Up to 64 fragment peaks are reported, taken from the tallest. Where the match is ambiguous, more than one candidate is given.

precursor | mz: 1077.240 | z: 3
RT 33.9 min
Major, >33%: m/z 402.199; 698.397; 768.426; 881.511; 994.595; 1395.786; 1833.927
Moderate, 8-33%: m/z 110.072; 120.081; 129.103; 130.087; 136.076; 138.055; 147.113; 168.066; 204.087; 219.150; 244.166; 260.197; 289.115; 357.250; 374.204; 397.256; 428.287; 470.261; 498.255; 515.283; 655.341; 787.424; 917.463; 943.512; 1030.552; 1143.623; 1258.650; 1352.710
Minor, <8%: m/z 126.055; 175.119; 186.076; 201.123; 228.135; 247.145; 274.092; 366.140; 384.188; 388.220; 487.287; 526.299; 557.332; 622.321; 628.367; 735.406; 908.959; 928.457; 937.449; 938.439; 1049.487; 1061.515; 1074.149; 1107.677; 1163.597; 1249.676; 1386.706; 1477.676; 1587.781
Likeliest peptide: [Carbamyl]-DLKSVLGQLGITKVFSNGADLSGVTEEAPLK (0.40) or DLK[Carbamyl]SVLGQLGITKVFSNGADLSGVTEEAPLK (0.30) or DLKSVLGQLGITK[Carbamyl]VFSNGADLSGVTEEAPLK (0.20)
The fragments leave the site open.
Measured neutral mass: 3228.698 Da
Assigned peaks, assuming the first: {"y1 +K": 147.113, "y2 +L": 260.197, "y3 +P": 357.250, "y4 +A": 428.287, "y5 +E": 557.332, "y7 +TE": 787.424, "y9 +GV": 943.512, "y10 +S": 1030.552, "y11 +L": 1143.623, "y12 +D": 1258.650, "y14 +GA": 1386.706, "y16 +SN": 1587.781, "y18 +VF": 1833.927, "y18 2+": 917.463, "y1-H2O": 129.103, "y1-NH3": 130.087, "y18-NH3 2+": 908.959, "imm. F": 120.081}

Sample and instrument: The sample analysed here came from Homo sapiens. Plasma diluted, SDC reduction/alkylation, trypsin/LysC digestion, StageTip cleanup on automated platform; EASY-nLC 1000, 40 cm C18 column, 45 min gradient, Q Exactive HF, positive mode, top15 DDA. The sample: material: blood plasma; clinical group: obesity; extract: undepleted plasma digest. Peptides were fragmented with HCD.